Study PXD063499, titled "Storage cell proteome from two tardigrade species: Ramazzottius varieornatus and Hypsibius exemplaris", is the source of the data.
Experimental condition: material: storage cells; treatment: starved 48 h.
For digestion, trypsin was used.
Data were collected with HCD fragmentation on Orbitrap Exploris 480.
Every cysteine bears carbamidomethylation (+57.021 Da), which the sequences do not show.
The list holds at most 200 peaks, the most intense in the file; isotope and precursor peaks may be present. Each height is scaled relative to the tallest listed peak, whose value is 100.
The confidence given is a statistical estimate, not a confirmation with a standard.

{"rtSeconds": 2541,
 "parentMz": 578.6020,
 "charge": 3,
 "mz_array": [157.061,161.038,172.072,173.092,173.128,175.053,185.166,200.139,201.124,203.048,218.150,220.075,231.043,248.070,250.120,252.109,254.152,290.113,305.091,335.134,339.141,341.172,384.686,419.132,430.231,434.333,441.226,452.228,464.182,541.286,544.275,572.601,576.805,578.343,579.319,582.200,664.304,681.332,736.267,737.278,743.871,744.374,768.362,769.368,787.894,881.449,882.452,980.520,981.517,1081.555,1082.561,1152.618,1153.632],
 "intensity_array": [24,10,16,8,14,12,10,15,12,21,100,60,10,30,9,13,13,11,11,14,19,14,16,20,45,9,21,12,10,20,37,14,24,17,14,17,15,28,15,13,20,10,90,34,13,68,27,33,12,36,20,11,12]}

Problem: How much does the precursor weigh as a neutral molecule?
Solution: 1732.784 Da, calculated as (m/z − 1.00728) × 3.

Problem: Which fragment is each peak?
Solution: int GN 172.07, int AT 173.09, y2-H2O 200.14, y2-NH3 201.12, y2 218.15, a2 220.08, b2 248.07, int HN 252.11, b3 305.09, int GNY 335.13, int SHN 339.14, y6^2 341.17, y7^2 384.69, b4 419.13, y4 430.23, y8^2 441.23, int ISHN 452.23, y10^2 541.29, y5 544.28, p-H2O^3 572.60, y11^2 576.81, b5 582.20, y6-NH3 664.30, y6 681.33, b7-H2O 736.27, y14^2 743.87, y14^2+i 744.37, y7 768.36, y7+i 769.37, y8 881.45, y8+i 882.45, y9 980.52, y9+i 981.52, y10 1081.56, y10+i 1082.56

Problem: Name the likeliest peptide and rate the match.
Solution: CSGNYATVISHNPDAK
Chance of being right: 99%

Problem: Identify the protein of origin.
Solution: Large ribosomal subunit protein uL2 (RvY_13500-1, A0A1D1VWL7, Ramazzottius varieornatus), residues 129 to 144.

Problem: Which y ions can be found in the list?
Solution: y2, y4, y5, y6, y7, y8, y9, y10, y11 and y14.

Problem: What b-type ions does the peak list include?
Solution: b2, b3, b4 and b5.